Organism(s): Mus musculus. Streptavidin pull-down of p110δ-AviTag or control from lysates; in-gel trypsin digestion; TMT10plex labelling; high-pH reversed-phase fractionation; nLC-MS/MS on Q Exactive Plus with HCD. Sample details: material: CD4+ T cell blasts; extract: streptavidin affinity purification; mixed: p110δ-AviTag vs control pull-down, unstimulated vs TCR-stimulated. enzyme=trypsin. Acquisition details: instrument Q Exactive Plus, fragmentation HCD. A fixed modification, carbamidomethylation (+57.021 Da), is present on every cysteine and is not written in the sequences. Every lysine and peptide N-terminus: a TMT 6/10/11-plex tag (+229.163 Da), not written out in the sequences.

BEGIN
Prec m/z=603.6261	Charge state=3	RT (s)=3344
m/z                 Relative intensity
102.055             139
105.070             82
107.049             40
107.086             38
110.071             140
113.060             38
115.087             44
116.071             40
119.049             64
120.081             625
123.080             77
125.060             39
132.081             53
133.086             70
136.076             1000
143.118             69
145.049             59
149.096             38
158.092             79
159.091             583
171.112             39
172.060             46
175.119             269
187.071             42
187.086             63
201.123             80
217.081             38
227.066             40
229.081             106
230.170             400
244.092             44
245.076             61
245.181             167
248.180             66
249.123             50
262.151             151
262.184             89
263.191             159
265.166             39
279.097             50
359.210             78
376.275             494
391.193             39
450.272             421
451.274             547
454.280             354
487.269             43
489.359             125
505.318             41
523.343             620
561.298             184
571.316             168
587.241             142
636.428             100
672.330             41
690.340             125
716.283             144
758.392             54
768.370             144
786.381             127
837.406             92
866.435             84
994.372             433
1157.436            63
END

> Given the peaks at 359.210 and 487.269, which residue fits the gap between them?
Observed difference: 128.059. Matching residue: glutamine (Q). Residue mass: 128.059.

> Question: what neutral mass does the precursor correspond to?
1807.856 Da, from (m/z − 1.00728) × 3.

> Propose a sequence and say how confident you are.
EQDPSWFEGLESR (99%)

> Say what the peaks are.
  102.06 immonium E
  120.08 immonium F
  158.09 y1-NH3
  159.09 immonium W
  175.12 y1
  230.17 cleaved tag
  262.15 y2
  359.21 b1
  391.19 y3
  487.27 b2
  561.30 y5
  672.33 y6-H2O
  690.34 y6
  758.39 a5
  768.37 b5-H2O
  786.38 b5
  837.41 y7

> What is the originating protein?
DNA fragmentation factor subunit beta (Dffb, O54788), residues 139 to 151.

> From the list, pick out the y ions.
y1, y2, y3, y5, y6 and y7.

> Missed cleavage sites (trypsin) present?
None present.